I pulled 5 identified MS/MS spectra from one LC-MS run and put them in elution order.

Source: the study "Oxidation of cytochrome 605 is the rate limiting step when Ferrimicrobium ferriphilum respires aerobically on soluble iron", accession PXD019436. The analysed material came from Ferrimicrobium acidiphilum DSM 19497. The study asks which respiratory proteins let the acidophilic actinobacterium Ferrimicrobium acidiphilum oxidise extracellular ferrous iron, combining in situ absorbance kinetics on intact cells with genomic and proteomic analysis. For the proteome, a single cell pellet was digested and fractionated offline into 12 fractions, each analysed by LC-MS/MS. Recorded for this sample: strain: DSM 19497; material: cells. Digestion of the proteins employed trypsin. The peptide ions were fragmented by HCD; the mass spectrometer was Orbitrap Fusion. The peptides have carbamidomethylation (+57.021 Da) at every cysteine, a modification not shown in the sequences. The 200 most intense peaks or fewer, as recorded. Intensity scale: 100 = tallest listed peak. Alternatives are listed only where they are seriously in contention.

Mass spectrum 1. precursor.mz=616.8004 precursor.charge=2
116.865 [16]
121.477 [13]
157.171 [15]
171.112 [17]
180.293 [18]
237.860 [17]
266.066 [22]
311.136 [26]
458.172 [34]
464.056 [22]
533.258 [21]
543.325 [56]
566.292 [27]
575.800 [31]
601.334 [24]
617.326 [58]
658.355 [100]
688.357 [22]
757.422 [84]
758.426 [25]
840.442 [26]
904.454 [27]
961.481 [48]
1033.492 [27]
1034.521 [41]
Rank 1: EAAGM[Oxidation]VDSPALR (confidence 0.90)
From protein: Penicillin-binding protein PbpB (pbpB1, A0A0D8FXR8)
Position in protein: 442-453
Identified fragments:
b(4)-H2O: 311.136
b(5)-H2O: 458.172
y(5): 543.325
y(6): 658.355
y(7): 757.422
y(7) M+1: 758.426
y(8): 904.454
y(9): 961.481

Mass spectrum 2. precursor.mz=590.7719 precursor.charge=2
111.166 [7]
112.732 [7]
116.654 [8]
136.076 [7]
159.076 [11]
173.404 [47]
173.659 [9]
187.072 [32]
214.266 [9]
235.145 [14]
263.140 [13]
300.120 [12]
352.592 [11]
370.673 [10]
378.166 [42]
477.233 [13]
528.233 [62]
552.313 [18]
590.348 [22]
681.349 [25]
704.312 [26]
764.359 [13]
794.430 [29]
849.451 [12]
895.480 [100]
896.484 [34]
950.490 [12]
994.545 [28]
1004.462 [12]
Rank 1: VYDVPSDIDAS (confidence 0.85)
From protein: Adenosylhomocysteinase (ahcY, A0A0D8FXT6)
Position in protein: 383-393
Identified fragments:
imm. Y: 136.076
y(2)-H2O: 159.076
a(2): 235.145
b(2): 263.140
internal-PSD: 300.120
b(3): 378.166
b(4): 477.233
internal-PSDID: 528.233
y(7): 704.312
b(9): 1004.462

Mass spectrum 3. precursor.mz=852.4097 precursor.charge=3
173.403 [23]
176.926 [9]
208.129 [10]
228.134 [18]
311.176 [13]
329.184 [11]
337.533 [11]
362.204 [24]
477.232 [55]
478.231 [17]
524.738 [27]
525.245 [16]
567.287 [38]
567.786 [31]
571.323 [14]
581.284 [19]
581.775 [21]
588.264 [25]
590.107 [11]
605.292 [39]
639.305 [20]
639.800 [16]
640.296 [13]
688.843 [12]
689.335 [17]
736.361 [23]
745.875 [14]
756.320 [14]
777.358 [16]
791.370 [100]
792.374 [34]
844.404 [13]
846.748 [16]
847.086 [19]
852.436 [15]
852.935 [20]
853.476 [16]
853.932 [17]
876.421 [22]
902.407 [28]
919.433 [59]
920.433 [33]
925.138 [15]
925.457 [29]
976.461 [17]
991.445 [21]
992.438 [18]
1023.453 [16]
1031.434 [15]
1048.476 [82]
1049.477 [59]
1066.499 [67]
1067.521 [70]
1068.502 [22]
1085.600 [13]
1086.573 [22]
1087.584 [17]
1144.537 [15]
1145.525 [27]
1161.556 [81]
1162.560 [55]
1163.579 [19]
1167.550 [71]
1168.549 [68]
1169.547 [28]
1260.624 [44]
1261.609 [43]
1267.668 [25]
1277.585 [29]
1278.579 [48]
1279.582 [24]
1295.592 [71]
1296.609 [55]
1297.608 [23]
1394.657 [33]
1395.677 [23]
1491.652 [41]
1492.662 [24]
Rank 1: FNSKGENVDGIVQTFQWQN[Deamidated]GGTK (confidence 0.98)
From protein: Leucine-binding protein domain-containing protein (FEAC_09740, A0A0D8FYA6)
Position in protein: 384-406
Identified fragments:
internal-VQ: 228.134
internal-VQT: 329.184
y(4): 362.204
y(5): 477.232
y(5) M+1: 478.231
b(10)++: 524.738
b(11)++: 581.284
y(6)-NH3: 588.264
y(6): 605.292
y(11)-H2O++: 639.305
y(12)-H2O++: 688.843
y(12)-NH3++: 689.335
b(14)-H2O++: 736.361
y(13)-NH3++: 745.875
b(7): 777.358
y(7): 791.370
y(7) M+1: 792.374
precursor-NH3+++: 846.748
precursor-NH3+++ M+1: 847.086
b(8): 876.421
y(8)-NH3: 902.407
y(8): 919.433
y(8) M+1: 920.433
b(9): 991.445
b(10)-NH3: 1031.434
b(10): 1048.476
b(10) M+1: 1049.477
y(9): 1066.499
b(11)-NH3: 1144.537
b(21)-H2O++: 1145.525
b(11): 1161.556
b(11) M+1: 1162.560
y(10): 1167.550
y(10) M+1: 1168.549
y(10) M+2: 1169.547
b(12): 1260.624
y(11)-H2O: 1277.585
y(11)-NH3: 1278.579
y(11)-NH3 M+1: 1279.582
y(11): 1295.592
y(12): 1394.657

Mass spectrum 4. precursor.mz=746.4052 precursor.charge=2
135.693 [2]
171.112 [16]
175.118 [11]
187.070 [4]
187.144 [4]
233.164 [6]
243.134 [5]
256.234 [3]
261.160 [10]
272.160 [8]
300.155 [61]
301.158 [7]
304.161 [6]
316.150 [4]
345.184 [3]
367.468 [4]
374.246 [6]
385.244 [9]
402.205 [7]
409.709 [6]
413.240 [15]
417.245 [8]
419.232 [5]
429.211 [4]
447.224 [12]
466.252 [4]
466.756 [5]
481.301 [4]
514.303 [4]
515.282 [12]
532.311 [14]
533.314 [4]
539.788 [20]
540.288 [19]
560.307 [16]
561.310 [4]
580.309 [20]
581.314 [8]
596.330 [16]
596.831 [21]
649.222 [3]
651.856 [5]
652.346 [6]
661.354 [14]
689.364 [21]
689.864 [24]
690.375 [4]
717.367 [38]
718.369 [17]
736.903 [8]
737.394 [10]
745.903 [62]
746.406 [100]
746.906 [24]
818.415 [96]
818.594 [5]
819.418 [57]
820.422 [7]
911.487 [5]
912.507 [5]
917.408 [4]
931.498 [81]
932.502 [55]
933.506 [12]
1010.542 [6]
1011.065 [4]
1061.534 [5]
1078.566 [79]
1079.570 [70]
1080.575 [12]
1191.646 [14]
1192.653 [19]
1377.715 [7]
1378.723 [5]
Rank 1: LGELFITHYLER with an M+1 precursor (confidence 0.99)
From protein: Large ribosomal subunit assembly factor BipA (typA, A0A0D8FY38)
Position in protein: 251-262
Identified fragments:
b(2): 171.112
y(1): 175.118
internal-GE: 187.070
internal-LF-CO: 233.164
internal-EL: 243.134
internal-LF: 261.160
a(3): 272.160
b(3): 300.155
b(3) M+1: 301.158
y(2): 304.161
internal-LFI: 374.246
a(4): 385.244
y(6)++: 409.709
b(4): 413.240
y(3): 417.245
internal-GELF: 447.224
y(7)++: 466.252
y(7)++ M+1: 466.756
a(5): 532.311
a(5) M+1: 533.314
y(8)++: 539.788
y(8)++ M+1: 540.288
b(5): 560.307
b(5) M+1: 561.310
y(4): 580.309
y(4) M+1: 581.314
y(9)++: 596.330
y(9)++ M+1: 596.831
y(11)++: 689.364
y(11)++ M+1: 689.864
y(5): 717.367
y(5) M+1: 718.369
precursor-H2O++: 736.903
precursor-NH3++: 737.394
precursor++: 745.903
precursor++ M+1: 746.406
precursor++ M+2: 746.906
y(6): 818.415
y(6) M+1: 819.418
y(6) M+2: 820.422
y(7): 931.498
y(7) M+1: 932.502
y(7) M+2: 933.506
y(8)-NH3: 1061.534
y(8): 1078.566
y(8) M+1: 1079.570
y(8) M+2: 1080.575
y(9): 1191.646
y(9) M+1: 1192.653
y(11): 1377.715
y(11) M+1: 1378.723

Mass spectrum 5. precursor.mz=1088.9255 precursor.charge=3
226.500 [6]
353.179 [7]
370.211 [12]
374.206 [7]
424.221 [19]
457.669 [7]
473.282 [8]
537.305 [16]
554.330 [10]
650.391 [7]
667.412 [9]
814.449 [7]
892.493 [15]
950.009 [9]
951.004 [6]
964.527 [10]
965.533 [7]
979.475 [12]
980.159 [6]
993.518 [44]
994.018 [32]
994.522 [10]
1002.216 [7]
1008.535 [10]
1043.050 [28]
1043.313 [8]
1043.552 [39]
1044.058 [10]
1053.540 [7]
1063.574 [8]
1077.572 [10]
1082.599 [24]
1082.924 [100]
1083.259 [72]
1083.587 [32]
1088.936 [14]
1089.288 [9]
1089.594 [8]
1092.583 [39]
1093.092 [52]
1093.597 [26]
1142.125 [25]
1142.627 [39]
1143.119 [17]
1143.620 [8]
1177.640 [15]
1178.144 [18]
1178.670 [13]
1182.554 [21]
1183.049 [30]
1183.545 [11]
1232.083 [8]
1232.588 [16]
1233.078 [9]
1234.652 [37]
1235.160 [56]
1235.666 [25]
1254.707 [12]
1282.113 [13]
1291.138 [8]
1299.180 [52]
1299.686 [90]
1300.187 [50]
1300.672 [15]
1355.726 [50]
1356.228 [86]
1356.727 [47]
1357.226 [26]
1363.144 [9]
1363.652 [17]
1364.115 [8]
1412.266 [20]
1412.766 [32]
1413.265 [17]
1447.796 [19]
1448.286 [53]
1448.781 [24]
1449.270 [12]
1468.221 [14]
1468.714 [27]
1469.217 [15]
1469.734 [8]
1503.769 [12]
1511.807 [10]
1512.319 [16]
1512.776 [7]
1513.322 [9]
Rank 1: QLQALLENAVVVSDENSSADSVRPGLIVALR with an M+1 precursor (confidence 0.90)
From protein: Transcription elongation factor GreA (greA, A0A0D8FW35)
Position in protein: 67-97
Identified fragments:
b(3)-NH3: 353.179
b(3): 370.211
b(4)-NH3: 424.221
b(5)-NH3: 537.305
b(5): 554.330
b(6)-NH3: 650.391
b(6): 667.412
y(17)++: 892.493
y(18)++: 950.009
b(9)-NH3: 964.527
b(9)-NH3 M+1: 965.533
y(19)++: 993.518
y(19)++ M+1: 994.018
y(19)++ M+2: 994.522
y(20)++: 1043.050
y(20)++ M+1: 1043.552
y(20)++ M+2: 1044.058
b(10)-NH3: 1063.574
precursor-H2O+++: 1082.599
precursor-NH3+++: 1082.924
precursor-NH3+++ M+1: 1083.259
precursor-NH3+++ M+2: 1083.587
y(21)++: 1092.583
y(21)++ M+1: 1093.092
y(21)++ M+2: 1093.597
y(22)++: 1142.125
y(22)++ M+1: 1142.627
y(22)++ M+2: 1143.119
y(22)++ M+3: 1143.620
y(23)++: 1177.640
y(23)++ M+1: 1178.144
y(24)++: 1234.652
y(24)++ M+1: 1235.160
y(24)++ M+2: 1235.666
b(25)-NH3++: 1282.113
y(25)++: 1299.180
y(25)++ M+1: 1299.686
y(25)++ M+2: 1300.187
y(26)++: 1355.726
y(26)++ M+1: 1356.228
y(26)++ M+2: 1356.727
y(26)++ M+3: 1357.226
y(27)++: 1412.266
y(27)++ M+1: 1412.766
y(27)++ M+2: 1413.265
y(28)++: 1447.796
y(28)++ M+1: 1448.286
y(28)++ M+2: 1448.781
y(29)++: 1511.807
y(29)++ M+1: 1512.319